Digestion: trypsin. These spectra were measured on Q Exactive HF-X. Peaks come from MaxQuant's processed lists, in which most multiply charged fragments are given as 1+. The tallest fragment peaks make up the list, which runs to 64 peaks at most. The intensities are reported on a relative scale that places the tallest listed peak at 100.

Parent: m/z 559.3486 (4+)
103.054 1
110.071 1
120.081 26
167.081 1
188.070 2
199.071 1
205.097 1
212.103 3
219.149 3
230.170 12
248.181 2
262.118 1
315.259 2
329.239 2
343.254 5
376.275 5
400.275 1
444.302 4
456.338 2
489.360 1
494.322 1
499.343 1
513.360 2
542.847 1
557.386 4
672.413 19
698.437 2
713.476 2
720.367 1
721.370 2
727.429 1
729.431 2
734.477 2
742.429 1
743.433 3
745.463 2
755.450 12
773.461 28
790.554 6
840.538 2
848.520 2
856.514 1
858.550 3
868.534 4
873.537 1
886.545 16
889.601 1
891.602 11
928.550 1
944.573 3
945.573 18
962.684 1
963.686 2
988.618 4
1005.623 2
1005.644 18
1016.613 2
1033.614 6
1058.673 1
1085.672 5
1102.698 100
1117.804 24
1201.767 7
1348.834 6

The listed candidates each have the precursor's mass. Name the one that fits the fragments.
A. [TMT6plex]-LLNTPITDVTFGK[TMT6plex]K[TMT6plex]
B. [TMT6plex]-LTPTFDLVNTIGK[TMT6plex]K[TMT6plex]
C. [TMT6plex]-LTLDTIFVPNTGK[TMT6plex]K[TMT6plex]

Candidate C. Series b and y, matched ions: 4 for A, 4 for B and 14 for C.

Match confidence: secure
Fragment annotation:
120.081 Imm-F
212.103 int. PN
230.170 tag ion
315.259 a_1
343.254 b_1
376.275 y_1
444.302 b_2
494.322 y_5-H2O²⁺
542.847 y_6-H2O²⁺
557.386 b_3
672.413 b_4
727.429 int. PNTGK[TMT6plex]
745.463 p³⁺
755.450 b_5-H2O
773.461 b_5
790.554 y_3
858.550 a_6
868.534 b_6-H2O
886.545 b_6
891.602 y_4
988.618 y_5-NH3
1005.623 a_7
1005.644 y_5
1033.614 b_7
1085.672 y_6-NH3
1102.698 y_6
1201.767 y_7
1348.834 y_8